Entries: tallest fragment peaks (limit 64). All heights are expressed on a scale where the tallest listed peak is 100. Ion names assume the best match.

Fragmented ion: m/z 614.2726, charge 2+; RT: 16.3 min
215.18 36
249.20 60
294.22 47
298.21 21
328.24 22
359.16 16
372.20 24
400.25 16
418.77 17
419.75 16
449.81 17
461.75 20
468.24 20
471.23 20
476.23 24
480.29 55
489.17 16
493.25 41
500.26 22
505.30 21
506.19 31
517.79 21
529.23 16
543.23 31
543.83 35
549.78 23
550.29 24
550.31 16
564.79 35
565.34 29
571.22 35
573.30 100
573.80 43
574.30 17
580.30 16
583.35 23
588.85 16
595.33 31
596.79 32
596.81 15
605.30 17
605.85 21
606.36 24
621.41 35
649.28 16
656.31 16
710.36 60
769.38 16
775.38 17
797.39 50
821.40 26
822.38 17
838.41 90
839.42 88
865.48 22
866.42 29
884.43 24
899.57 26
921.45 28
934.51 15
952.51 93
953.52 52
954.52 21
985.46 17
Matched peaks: 294.22 = y2 +FK; 480.29 = y3 +W; 595.33 = y4 +D; 298.21 = y4++; 710.36 = y5 +D; 838.41 = y6 +Q; 985.46 = y7 +M(+15.99); 493.25 = y7++; 549.78 = y8++ +I; 934.51 = b7; 821.40 = y6-NH3; 372.20 = b3-H2O; 500.26 = b4-H2O; 215.18 = a2; 822.38 = y6-NH3 isotope
Suggested sequence: EIM(+15.99)QDDWFK
How sure: high
Modifications: oxidation on M3
Calculated mass: 1226.5278 Da
Matched intensity: 27%
Cleavages seen: 7 of 8
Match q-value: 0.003
Protein match: Carbon catabolite-derepressing protein kinase (SNF1, P06782)
Protein positions: 299-307
Protein's organism: Saccharomyces cerevisiae
Cleavage: one end was not made by the enzyme

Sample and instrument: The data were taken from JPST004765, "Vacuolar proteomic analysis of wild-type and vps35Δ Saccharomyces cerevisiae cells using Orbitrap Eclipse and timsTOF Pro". This one is from Saccharomyces cerevisiae. For digestion, trypsin was used. The fragment scans are low resolution (about ±0.5 m/z).